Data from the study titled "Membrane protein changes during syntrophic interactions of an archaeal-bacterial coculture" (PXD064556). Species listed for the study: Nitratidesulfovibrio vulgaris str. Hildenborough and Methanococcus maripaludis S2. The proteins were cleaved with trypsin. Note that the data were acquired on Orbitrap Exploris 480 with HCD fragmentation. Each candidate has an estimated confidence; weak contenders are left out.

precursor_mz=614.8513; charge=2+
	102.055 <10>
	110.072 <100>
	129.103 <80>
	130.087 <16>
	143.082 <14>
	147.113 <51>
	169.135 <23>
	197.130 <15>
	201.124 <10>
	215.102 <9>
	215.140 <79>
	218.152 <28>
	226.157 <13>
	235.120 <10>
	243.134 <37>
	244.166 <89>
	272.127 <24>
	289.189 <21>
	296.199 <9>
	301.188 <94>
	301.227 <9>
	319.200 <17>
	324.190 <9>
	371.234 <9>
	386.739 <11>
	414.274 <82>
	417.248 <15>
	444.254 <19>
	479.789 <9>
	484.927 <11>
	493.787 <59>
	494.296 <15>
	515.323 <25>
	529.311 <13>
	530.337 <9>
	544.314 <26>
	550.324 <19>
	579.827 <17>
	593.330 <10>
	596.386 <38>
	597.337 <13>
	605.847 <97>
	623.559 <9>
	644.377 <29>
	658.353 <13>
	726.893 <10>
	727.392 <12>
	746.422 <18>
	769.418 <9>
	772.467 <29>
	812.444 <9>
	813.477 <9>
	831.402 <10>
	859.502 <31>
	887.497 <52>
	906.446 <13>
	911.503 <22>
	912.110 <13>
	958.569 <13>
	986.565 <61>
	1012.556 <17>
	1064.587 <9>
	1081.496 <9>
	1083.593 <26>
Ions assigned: a(1) 102.055, y(1)-H2O 129.103, y(1)-NH3 130.087, AA internal 143.082, y(1) 147.113, y(2)-NH3 201.124, VD internal 215.102, a(2) 215.140, y(2) 218.152, b(2) 243.134, y(3) 289.189, b(3)-H2O 324.190, y(7)²⁺ 386.739, y(4) 417.248, y(8)²⁺ 444.254, y(9)²⁺ 493.787, y(5) 530.337, y(10)²⁺ 550.324, prec-H2O²⁺ 605.847, y(6) 644.377, y(7) 772.467, b(7) 812.444, y(8) 887.497, y(9) 986.565, b(10)-H2O 1064.587
ID: EIVDKNIQAAK, probability 99%
Chemical formula: C53H93N15O18
Calculated mass: 1227.6823 Da
Intensity explained: 47%
Bonds covered: 10 of 10
Protein: 2-oxoglutarate synthase subunit KorA (MMP0306, Q6M0G5)
Residues the ladder does not order: none